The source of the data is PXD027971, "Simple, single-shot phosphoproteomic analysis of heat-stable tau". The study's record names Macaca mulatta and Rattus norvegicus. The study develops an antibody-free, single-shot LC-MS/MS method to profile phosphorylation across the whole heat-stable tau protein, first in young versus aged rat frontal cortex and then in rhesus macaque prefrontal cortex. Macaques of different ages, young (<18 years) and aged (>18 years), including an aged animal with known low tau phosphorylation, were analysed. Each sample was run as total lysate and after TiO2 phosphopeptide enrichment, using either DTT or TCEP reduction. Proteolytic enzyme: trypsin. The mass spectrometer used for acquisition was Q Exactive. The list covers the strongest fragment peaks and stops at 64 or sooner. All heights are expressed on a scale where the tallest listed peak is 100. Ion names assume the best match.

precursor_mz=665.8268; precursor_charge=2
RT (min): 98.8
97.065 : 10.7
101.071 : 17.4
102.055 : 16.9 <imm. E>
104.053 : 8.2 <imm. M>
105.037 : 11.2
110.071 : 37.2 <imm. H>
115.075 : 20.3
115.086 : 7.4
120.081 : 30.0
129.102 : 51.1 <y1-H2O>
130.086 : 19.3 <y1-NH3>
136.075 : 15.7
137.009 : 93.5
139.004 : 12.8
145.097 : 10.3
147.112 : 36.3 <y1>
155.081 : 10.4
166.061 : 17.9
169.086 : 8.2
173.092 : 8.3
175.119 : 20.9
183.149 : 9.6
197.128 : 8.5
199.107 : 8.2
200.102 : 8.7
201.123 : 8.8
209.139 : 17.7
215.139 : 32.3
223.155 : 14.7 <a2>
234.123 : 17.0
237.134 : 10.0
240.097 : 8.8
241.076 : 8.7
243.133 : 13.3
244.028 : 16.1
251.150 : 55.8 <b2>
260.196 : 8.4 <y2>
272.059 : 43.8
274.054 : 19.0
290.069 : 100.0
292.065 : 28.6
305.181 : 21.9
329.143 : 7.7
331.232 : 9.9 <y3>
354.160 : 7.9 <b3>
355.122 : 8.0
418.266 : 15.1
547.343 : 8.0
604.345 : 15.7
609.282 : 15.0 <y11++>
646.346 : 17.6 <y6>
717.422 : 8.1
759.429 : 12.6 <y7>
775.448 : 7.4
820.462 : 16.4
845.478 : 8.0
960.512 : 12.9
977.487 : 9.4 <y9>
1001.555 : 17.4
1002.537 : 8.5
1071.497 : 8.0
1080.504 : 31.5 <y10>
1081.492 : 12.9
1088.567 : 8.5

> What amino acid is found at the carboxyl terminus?
Lysine, symbol K.

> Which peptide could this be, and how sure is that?
1. LHCSMLAEDAIK [high]